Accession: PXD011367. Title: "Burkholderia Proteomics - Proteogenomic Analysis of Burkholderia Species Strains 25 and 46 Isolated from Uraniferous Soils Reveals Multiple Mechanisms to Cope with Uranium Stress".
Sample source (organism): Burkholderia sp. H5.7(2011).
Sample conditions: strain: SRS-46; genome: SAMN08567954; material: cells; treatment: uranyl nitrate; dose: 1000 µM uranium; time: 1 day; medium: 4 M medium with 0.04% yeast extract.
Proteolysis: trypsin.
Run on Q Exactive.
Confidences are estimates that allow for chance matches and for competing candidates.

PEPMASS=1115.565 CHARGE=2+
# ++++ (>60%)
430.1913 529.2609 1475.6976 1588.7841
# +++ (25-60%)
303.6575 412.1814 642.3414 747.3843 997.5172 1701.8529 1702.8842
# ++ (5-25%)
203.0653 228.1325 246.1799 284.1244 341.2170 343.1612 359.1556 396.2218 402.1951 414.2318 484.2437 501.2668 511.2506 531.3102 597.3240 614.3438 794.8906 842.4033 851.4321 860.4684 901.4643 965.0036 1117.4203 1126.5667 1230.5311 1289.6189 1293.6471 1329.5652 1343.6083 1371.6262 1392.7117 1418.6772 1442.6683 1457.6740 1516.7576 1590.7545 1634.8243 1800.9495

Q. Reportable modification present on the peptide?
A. The answer is no.

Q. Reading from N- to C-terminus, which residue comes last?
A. Lysine, symbol K.

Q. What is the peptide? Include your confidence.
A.
1. DSVGAVILGEYEHISEGDIVK (0.99)

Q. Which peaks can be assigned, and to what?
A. b(2) = 203.0653, int. VGA = 228.1325, y(2) = 246.1799, b(3)-H2O = 284.1244, int. GAVI = 341.2170, b(4) = 359.1556, a(5) = 402.1951, b(5)-H2O = 412.1814, b(5) = 430.1913, a(6) = 501.2668, b(6)-H2O = 511.2506, b(6) = 529.2609, y(5) = 531.3102, a(7) = 614.3438, b(7) = 642.3414, y(7) = 747.3843, y(14)^2+ = 794.8906, y(15)^2+ = 851.4321, y(8) = 860.4684, y(18)^2+ = 965.0036, y(9) = 997.5172, y(10) = 1126.5667, y(11) = 1289.6189, y(12) = 1418.6772, y(13)-H2O = 1457.6740, y(13) = 1475.6976, y(14) = 1588.7841, y(15) = 1701.8529, y(16) = 1800.9495

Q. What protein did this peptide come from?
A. ATP synthase subunit alpha (atpA, A0AA88ZC54, Burkholderia cepacia), residues 69 to 89 (other genes whose proteins hold it: 1).

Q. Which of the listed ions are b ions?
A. b2, b4, b5, b6 and b7.

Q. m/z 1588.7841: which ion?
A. The peak at m/z 1588.7841 belongs to y(14), i.e. the last 14 residues (LGEYEHISEGDIVK), charge 1+.

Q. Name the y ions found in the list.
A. y2, y5, y7, y8, y9, y10, y11, y12, y13, y14, y15, y16 and y18.